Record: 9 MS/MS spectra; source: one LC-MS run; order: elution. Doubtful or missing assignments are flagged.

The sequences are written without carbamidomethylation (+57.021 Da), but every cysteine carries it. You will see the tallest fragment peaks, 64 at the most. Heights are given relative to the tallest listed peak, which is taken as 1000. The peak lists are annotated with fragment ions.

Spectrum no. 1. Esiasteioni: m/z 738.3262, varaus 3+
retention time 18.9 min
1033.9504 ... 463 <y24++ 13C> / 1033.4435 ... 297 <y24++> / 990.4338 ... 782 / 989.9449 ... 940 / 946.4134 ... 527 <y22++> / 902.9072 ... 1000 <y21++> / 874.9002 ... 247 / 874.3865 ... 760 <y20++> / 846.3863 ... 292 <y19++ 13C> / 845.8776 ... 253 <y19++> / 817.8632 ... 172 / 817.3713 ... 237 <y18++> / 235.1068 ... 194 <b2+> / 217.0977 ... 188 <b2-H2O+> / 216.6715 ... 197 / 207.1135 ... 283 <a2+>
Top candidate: FSSSGGGGGGGR[Methyl]FSSSSGYGGGSSR, doubtful

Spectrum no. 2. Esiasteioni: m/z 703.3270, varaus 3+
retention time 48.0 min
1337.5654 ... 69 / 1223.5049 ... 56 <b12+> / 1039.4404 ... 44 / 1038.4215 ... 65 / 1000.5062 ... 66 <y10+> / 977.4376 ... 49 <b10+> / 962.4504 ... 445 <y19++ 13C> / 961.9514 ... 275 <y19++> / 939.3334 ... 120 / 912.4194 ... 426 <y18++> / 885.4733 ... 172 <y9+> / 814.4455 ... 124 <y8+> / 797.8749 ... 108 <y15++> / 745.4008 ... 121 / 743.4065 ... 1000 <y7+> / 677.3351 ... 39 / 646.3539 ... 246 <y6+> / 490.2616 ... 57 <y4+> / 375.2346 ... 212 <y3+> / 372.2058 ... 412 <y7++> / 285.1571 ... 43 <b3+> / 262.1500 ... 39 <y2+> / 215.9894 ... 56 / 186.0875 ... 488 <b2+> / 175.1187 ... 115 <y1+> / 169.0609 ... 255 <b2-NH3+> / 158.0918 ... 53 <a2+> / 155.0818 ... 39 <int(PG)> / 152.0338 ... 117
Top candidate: GQVGGDVNVEMDAAPGVDLSR, carrying a sodium ion in place of a proton (+21.982 Da) at an undetermined site, fairly confident

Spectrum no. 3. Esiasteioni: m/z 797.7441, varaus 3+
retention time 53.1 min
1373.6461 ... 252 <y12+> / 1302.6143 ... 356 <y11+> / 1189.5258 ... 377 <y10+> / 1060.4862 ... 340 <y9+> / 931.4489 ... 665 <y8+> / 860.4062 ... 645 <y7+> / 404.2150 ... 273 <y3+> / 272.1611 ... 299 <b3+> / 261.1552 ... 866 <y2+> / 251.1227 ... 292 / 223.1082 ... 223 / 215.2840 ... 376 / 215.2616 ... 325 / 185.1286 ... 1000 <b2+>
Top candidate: LASYLDKVQALEEANNDLE[Methyl]NK, leaning or LASYLDKVQALEEANND[Methyl]LENK, doubtful
Localization is not certain.

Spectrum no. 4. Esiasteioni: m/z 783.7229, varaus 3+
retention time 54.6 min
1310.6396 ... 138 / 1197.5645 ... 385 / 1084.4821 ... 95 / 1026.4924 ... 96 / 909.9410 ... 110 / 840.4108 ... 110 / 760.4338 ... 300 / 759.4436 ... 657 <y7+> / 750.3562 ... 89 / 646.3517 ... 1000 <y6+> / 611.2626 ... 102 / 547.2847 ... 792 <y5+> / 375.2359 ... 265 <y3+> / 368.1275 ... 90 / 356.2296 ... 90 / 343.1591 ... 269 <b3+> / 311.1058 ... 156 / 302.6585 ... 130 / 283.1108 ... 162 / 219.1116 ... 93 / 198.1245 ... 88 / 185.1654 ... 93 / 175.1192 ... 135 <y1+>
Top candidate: LNDPSSTQGGFNSGNLLVGDISR selected as M+1, fairly confident
Modifications: none

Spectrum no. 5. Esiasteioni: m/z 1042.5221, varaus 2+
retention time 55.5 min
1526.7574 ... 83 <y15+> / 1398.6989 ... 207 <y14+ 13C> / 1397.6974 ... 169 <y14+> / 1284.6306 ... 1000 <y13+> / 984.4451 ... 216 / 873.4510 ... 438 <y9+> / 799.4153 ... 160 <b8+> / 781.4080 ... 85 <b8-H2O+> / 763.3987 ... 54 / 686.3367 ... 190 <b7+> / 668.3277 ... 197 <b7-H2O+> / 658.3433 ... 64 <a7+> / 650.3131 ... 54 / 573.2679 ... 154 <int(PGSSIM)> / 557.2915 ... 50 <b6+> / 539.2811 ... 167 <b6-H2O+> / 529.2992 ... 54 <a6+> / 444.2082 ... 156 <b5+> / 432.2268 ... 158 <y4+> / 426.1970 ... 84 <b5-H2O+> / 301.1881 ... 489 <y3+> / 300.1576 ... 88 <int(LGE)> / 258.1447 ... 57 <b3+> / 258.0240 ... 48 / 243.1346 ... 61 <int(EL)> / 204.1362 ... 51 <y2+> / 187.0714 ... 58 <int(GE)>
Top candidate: SGLGELELPANEPGSSIMPGK selected as M+1, fairly confident
Modifications: none

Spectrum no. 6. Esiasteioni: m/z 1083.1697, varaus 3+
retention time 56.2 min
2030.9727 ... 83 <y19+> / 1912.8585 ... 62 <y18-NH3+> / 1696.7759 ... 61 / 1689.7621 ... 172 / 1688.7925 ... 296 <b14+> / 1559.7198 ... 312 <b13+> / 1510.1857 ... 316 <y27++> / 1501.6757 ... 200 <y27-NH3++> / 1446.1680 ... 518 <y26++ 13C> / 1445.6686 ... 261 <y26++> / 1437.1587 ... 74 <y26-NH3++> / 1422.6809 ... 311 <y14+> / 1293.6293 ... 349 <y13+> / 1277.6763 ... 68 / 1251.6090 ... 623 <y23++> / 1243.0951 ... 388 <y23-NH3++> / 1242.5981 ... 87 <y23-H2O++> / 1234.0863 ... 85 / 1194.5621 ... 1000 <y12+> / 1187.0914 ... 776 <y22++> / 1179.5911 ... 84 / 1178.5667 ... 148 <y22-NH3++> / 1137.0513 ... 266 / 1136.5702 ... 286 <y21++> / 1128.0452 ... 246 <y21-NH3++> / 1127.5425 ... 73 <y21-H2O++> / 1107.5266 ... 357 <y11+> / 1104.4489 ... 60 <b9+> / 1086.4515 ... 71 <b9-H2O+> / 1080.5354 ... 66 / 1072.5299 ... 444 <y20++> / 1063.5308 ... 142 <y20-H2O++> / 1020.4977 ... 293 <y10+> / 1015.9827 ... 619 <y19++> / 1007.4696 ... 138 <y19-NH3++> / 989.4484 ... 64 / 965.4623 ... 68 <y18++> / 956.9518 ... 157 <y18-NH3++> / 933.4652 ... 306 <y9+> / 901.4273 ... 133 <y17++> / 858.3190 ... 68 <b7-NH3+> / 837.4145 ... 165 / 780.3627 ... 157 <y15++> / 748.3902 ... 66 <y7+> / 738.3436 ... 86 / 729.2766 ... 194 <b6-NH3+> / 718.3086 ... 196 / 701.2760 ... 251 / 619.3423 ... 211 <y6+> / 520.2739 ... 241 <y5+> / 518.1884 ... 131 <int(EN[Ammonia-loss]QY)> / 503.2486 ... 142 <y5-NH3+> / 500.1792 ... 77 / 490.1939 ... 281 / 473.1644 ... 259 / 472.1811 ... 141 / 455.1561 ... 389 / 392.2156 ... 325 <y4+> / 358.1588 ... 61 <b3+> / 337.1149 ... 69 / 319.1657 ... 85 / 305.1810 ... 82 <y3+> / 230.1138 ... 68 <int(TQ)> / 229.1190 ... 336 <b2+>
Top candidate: DIEN[Ammonia-loss]QYETQITQIEHEVSSSGQEVQSSAK, leaning

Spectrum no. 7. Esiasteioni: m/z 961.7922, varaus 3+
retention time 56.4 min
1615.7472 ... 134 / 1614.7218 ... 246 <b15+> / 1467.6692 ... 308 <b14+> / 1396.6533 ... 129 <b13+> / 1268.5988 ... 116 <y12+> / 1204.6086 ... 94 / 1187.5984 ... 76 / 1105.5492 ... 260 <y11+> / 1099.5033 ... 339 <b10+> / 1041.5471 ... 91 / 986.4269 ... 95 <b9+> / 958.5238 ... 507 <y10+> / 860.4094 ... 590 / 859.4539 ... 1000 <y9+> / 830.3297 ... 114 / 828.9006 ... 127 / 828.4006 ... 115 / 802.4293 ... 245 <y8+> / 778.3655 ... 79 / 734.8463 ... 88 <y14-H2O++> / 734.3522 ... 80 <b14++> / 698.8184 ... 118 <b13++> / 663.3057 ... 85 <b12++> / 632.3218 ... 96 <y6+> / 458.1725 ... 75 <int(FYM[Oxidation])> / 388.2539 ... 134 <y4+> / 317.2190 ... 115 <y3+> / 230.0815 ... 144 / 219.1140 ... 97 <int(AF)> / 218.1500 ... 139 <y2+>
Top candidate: AVVDGEYDHLPEAAFYM[Oxidation]VGGIDEAVAK selected as M+1, confident
Modifications: oxidation on M17

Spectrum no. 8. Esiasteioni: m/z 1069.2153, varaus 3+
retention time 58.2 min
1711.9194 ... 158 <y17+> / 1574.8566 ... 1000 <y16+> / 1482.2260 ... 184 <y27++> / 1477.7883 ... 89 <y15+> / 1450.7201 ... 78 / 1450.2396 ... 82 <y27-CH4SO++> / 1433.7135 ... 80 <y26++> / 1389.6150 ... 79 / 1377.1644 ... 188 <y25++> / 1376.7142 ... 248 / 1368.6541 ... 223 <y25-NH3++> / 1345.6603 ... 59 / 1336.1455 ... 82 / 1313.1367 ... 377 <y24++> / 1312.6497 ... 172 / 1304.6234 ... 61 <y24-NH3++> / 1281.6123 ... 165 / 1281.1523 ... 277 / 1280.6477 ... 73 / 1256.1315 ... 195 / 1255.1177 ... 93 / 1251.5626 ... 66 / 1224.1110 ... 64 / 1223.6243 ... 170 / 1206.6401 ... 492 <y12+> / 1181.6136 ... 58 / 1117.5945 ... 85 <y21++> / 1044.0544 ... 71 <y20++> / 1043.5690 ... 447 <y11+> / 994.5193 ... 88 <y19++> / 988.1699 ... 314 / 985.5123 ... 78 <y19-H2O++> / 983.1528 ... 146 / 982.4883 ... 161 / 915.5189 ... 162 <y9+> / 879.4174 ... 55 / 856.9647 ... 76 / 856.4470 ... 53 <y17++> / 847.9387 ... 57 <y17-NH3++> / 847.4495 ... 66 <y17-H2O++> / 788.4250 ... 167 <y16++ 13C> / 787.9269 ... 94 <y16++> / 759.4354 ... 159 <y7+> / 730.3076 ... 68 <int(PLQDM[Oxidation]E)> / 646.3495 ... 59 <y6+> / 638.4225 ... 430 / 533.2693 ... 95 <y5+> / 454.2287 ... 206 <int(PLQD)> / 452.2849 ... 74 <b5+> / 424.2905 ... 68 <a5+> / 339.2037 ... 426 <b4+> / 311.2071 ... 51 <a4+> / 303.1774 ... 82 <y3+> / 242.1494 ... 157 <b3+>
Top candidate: AGLPLQDM[Oxidation]EFVQ[Deamidated]FHPTGIYGAGVLITEGAR selected as M+1, tentative or AGLPLQDM[Oxidation]EFVQFHPTGIYGAGVLITEGAR selected as M+2, doubtful or AGLPLQ[Deamidated]DM[Oxidation]EFVQFHPTGIYGAGVLITEGAR selected as M+1, doubtful
Either deamidation, or the instrument picked a heavier isotope.

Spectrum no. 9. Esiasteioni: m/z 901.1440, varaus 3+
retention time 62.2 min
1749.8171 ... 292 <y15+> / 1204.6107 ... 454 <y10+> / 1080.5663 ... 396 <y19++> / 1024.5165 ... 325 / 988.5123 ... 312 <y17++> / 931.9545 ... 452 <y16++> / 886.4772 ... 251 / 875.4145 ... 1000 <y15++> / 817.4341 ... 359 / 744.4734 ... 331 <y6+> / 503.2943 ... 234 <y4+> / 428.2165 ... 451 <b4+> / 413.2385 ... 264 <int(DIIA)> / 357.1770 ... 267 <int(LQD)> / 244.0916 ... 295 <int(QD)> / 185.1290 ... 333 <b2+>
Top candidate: ALQDIIAILGMDELSEEDKLTVQR selected as M+1, fairly confident
Modifications: none

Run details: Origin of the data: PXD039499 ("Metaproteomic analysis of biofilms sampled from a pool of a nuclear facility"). Bead-beating extraction, short SDS-PAGE band, reduction and alkylation, trypsin digestion; nanoLC on C18, 60 min gradient, Q Exactive HF data-dependent top20. Sample conditions: organism: biofilm bacterial community (Sphingomonas, Caulobacter, Acidovorax); material: biofilm scraped from pool wall; setting: storage pool for radioactive materials in a nuclear facility. Digestion of the proteins employed trypsin. The instrument was Q Exactive HF.